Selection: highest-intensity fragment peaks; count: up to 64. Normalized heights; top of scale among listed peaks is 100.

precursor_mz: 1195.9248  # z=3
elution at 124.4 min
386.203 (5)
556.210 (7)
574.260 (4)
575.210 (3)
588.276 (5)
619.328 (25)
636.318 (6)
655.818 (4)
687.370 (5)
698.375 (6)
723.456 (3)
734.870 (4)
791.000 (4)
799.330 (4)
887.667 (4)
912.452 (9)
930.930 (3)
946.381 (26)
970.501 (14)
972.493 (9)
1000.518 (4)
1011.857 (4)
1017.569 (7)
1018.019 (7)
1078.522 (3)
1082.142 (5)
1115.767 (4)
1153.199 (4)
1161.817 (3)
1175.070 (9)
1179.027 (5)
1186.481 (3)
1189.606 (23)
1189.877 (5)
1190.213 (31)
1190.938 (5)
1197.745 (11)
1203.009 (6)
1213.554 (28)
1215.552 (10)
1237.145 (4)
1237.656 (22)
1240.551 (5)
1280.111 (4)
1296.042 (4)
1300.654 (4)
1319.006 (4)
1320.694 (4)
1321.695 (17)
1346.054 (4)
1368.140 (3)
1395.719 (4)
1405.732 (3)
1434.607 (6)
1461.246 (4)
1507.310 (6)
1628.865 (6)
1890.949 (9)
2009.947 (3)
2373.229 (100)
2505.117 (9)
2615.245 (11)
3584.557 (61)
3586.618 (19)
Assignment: GDGESQPQFPAVPLEPLPTTEGTPGLPLQQAEER (low, 60%)
Measured neutral mass: 3584.753 Da
Peak labels: 556.210 [b6-H2O], 619.328 [y11²⁺], 698.375 [y13²⁺], 799.330 [b8], 912.452 [y17²⁺], 946.381 [b9], 970.501 [y8], 1213.554 [b12], 1237.656 [y11], 1320.694 [y25²⁺], 1321.695 [y12-NH3], 1395.719 [y13], 2373.229 [y22]

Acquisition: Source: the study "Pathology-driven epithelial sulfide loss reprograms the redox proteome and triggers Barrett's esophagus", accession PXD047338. Sample: Homo sapiens. Sample details: material: esophageal biopsy. Proteins were proteolysed with trypsin. Instrument = timsTOF Pro 2.